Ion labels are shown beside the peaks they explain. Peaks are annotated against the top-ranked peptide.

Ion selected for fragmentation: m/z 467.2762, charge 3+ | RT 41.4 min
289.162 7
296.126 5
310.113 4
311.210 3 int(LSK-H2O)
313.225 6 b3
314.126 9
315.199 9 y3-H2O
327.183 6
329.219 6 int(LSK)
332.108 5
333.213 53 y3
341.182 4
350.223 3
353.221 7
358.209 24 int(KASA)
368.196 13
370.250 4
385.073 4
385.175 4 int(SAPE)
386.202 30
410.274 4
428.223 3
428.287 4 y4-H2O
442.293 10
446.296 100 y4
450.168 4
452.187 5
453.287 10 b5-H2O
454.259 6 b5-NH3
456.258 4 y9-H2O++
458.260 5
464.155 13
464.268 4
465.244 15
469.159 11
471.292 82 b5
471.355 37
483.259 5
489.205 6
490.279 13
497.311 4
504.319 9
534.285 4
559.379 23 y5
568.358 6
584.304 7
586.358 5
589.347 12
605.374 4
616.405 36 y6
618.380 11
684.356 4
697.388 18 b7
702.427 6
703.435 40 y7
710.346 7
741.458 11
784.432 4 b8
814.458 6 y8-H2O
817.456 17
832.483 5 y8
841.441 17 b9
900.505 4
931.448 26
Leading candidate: IKASAPESGLLSKV - very high
PTMs: none
Chemical formula: C62H110N16O20
Theoretical neutral mass: 1398.8082 Da
Intensity explained: 55%
Species: Camelus dromedarius
Observed mass: 1398.807 Da

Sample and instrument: The sample was prepared from Camelus dromedarius. Conditions of this sample: run type: fraction series; material: supraoptic nucleus; setting: winter; extract: aqueous 2,5-dihydroxybenzoic acid extract, C18 HPLC fraction. A protease was not used on the sample before the peptides were measured. Mass spectrometer: impact HD.